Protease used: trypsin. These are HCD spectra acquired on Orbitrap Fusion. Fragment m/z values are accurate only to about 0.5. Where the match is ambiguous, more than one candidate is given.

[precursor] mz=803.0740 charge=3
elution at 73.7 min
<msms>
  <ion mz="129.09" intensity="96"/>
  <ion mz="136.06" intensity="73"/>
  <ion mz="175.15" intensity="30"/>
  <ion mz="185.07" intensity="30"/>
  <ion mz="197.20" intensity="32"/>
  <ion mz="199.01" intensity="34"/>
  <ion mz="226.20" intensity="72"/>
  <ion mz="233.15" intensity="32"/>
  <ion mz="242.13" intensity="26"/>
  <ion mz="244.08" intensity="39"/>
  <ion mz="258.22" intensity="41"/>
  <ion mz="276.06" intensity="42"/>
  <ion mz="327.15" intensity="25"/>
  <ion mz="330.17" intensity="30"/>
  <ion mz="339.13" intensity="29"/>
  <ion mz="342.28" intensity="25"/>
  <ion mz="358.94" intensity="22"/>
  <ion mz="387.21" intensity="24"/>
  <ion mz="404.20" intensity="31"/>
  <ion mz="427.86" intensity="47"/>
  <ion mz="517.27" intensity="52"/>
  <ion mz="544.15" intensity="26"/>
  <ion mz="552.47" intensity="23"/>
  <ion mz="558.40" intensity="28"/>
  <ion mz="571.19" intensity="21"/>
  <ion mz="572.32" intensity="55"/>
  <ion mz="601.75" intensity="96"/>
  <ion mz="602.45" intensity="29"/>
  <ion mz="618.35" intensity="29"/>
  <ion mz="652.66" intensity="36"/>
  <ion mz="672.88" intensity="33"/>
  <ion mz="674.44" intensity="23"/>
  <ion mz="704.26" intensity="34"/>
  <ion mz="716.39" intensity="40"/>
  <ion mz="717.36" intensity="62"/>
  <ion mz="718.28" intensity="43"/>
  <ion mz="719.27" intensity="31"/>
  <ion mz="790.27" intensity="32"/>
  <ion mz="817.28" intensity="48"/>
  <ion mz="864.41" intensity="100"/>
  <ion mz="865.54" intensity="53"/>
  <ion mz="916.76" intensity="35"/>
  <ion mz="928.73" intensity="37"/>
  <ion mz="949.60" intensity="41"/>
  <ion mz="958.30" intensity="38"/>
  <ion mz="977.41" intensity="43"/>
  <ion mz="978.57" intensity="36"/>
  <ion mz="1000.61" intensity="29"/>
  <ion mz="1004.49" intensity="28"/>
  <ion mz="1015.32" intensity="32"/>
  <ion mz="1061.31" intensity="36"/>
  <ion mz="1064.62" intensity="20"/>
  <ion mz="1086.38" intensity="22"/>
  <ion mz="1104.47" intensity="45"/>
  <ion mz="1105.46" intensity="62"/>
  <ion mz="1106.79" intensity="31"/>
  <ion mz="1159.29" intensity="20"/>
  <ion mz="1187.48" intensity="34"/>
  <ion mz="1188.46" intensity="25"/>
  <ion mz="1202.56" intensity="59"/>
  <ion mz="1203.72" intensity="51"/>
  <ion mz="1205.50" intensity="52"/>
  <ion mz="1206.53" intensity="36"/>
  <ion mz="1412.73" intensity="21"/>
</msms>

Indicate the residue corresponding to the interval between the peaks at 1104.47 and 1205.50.
The interval measures 101.03 and matches threonine (T), residue mass 101.05.

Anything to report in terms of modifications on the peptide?
No reportable modification.

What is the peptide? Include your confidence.
KIEEAMDGTETPQLFTVLQEK
ID confidence: 0.99

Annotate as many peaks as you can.
  864.41 y(7)
  601.75 y(10)^2+
  717.36 y(6)
  1105.46 y(9)
  1202.56 y(10)
  865.54 y(7) M+1
  517.27 y(4)
  1205.50 b(11)
  1203.72 y(10) M+1
  817.28 b(7)
  1104.47 b(10)
  977.41 y(8)
  276.06 y(2)
  958.30 b(9)-NH3
  1206.53 b(11) M+1
  652.66 y(11)^2+
  404.20 y(3)
  242.13 b(2)
  544.15 b(10)-NH3^2+ or b(10)-H2O^2+
  552.47 b(10)^2+
  1086.38 b(10)-H2O
  571.19 b(5)

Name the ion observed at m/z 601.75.
Ion: y(10)^2+. m/z: 601.75. Corresponds to the last 10 residues (PQLFTVLQEK), charge 2+.

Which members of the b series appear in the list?
b2, b5, b7, b10 and b11.

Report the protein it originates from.
Splicing factor 3B subunit 2 isoform X1 (sf3b2.S, A0A8J0V556), residues 632 to 652.